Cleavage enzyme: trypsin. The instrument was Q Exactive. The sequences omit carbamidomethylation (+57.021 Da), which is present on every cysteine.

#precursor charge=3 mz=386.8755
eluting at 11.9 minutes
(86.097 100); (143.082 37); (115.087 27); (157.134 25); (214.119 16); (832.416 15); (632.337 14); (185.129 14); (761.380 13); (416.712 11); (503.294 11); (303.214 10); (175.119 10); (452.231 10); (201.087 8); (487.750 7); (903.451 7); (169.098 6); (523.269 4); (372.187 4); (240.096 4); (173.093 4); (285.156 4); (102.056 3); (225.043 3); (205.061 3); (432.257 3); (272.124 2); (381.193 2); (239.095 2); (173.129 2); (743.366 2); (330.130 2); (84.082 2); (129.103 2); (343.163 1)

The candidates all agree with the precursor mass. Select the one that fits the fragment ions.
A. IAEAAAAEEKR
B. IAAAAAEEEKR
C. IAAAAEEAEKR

C
Matched b and y fragment ions: 7 for A, 12 for B and 14 for C.

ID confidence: very strong, 99%
Labelled peaks:
ion	m/z
y1	175.119
y2	303.214
y3	432.257
y4	503.294
y5	632.337
y6	761.380
y6²⁺	381.193
y7	832.416
y7²⁺	416.712
y8	903.451
y8²⁺	452.231
y9²⁺	487.750
y10²⁺	523.269
b2	185.129
y6-H2O	743.366
y6-H2O²⁺	372.187
a2	157.134
int. AA-CO	115.087
int. AA	143.082
int. AE-CO	173.093
int. AE	201.087
int. AAA	214.119
int. AAE	272.124
int. AAAA	285.156
int. AEE	330.130
int. AAAE	343.163
immonium K-NH3	84.082
immonium L/I	86.097
immonium E	102.056